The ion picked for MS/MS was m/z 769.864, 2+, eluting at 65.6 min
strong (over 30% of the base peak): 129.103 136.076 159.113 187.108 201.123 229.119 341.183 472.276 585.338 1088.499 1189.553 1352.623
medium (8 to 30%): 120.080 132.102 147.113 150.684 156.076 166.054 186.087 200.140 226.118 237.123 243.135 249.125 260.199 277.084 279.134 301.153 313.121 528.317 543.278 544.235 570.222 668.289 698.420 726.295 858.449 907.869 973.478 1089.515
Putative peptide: SVYTDDC[Carbamidomethyl]LGPGNLK
Probability: 0.99
Other possibilities: n/a
Molecular formula: C65H103N17O24S; Monoisotopic mass: 1537.7083 Da; Explained intensity: 49%; Bond coverage: 10 of 13; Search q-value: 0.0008; From protein: Glucuronokinase with putative uridyl pyrophosphorylase (gkup, F6NZ60); Residues whose order the peaks leave open: S1-V2, P10-N12
Fragment matches:
y1-H2O+	129.103
imm Y	136.076
y1+	147.113
a2+	159.113
b2+	187.108
y2+	260.199
y5+	528.317
y6+	585.338
y7+	698.420
y8+	858.449
y9+	973.478
y10+	1088.499
y11+	1189.553
y12+	1352.623

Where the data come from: Species sampled: Danio rerio. Sample details: material: gut; genotype: wild type. Digestion: trypsin. Acquisition details: instrument Orbitrap Exploris 480, fragmentation HCD.